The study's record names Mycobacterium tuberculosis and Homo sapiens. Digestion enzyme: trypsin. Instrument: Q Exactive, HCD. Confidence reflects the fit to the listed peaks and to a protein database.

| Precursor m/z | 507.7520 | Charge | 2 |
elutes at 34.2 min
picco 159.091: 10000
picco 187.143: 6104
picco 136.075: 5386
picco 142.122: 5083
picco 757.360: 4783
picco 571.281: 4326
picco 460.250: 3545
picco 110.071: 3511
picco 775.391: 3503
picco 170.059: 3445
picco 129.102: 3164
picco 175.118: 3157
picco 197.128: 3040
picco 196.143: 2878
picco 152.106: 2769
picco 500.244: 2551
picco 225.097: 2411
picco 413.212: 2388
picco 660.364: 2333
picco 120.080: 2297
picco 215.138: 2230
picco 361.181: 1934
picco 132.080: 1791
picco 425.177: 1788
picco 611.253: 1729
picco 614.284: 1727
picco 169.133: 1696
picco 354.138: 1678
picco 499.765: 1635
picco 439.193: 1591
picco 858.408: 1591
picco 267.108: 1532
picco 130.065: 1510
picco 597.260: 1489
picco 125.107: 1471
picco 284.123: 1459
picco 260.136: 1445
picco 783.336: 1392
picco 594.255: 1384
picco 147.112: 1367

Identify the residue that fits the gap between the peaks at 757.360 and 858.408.
The gap comes to 101.048. The residue that fits is threonine (T), residue mass 101.048.

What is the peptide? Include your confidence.
[Carbamyl]-LTWASHEK
Chance of being right: 85%

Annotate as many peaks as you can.
147.112: y1+; 413.212: y3+; 500.244: y4+; 571.281: y5+; 757.360: y6+; 858.408: y7+; 129.102: a1+; 354.138: int. SHE; 425.177: int. ASHE; 110.071: imm. H; 159.091: imm. W

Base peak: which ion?
The peak at m/z 159.091 comes from imm. W, that is, the immonium ion of tryptophan.